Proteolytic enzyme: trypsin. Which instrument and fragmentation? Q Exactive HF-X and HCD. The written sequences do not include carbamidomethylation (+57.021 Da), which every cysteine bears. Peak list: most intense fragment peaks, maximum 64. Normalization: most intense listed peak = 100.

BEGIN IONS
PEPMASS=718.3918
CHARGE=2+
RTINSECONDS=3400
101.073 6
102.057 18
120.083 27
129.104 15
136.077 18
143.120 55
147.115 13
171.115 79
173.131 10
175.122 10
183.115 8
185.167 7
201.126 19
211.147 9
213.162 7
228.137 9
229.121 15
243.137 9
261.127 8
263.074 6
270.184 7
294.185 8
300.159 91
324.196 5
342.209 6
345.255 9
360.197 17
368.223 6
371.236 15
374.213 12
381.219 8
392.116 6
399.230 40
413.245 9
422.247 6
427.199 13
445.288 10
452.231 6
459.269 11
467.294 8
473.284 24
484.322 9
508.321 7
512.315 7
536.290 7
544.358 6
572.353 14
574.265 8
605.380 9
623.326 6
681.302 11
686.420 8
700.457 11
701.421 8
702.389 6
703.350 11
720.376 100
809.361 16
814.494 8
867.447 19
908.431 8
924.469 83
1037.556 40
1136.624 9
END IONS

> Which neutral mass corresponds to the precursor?
1434.769 Da, from (m/z − 1.00728) × 2.

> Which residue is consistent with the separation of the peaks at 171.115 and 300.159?
The residue matching the gap of 129.044 is glutamate (E), residue mass 129.043.

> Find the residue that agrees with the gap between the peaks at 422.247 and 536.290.
Here the gap is 114.043, a match for asparagine (N) with its residue mass of 114.043.

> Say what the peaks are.
- y(1) +K, 147.115
- y(2) +F, 294.185
- y(3) +Q, 422.247
- y(4) +N, 536.290
- y(5) +S, 623.326
- y(6) +P, 720.376
- y(7) +F, 867.447
- y(8) +G, 924.469
- y(9) +L, 1037.556
- y(10) +V, 1136.624
- b(2) +GL, 171.115
- b(3) +E, 300.159
- b(4) +V, 399.230
- b(5) +L, 512.315
- y(1)-H2O, 129.104
- y(6)-NH3, 703.350
- b(4)-H2O, 381.219
- a(2), 143.120
- a(4), 371.236
- a(5), 484.322
- int VL-CO, 185.167
- int EV-CO, 201.126
- int VL, 213.162
- int EV, 229.121
- int LE, 243.137
- int VLG, 270.184
- int LEV-H2O, 324.196
- int LEV, 342.209
- int PSNQ, 427.199
- immonium Q, 101.073
- immonium E, 102.057
- immonium F, 120.083

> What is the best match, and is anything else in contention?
{"GLEVLGFPSNQFK": "high, 99%"}
Another precursor seems to contribute: KPYVVNIEEATVQNDNYR/3 at m/z 718.04, with y(1) 175.122, y(3) 452.231, y(5) 681.302, y(6) 809.361, b(7) 814.494, y(7) 908.431